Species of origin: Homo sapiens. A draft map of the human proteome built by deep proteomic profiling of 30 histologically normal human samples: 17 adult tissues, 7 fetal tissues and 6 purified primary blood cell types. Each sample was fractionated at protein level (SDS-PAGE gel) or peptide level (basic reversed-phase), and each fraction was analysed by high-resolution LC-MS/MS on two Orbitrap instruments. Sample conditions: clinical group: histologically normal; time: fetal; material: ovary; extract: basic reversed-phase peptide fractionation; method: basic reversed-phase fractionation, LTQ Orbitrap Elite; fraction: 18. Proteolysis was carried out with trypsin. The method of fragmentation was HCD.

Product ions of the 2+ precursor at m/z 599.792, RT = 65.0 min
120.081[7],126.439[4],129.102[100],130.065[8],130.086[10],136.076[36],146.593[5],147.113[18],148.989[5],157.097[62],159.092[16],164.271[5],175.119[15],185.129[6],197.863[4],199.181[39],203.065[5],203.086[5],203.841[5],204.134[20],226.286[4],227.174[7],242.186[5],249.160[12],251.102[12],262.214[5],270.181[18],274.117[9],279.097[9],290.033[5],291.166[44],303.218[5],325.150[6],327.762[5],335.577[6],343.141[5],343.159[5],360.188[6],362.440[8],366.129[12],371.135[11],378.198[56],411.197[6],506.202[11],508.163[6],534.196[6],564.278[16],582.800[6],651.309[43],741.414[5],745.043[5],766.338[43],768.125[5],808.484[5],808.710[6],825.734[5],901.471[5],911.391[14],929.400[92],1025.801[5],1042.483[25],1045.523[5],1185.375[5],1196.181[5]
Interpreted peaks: 129.102 a1, 130.086 y1-NH3, 136.076 Y immonium, 147.113 y1, 157.097 b1, 159.092 W immonium, 203.065 internal DS, 204.134 y2, 242.186 a2, 251.102 internal YD-CO, 270.181 b2, 274.117 internal SW, 279.097 internal YD, 291.166 y3, 360.188 y4-H2O, 366.129 internal YDS, 378.198 y4, 564.278 y5, 651.309 y6, 766.338 y7, 911.391 y8-H2O, 929.400 y8, 1042.483 y9
Peptide matches:
1) (carb)-LIYDSWSSGK: 0.99
Modified residues: carbamylation on the N-terminus
Bond coverage: 9 of 9
Species: Homo sapiens
Measured neutral mass: 1197.569 Da
Order taken from the database: none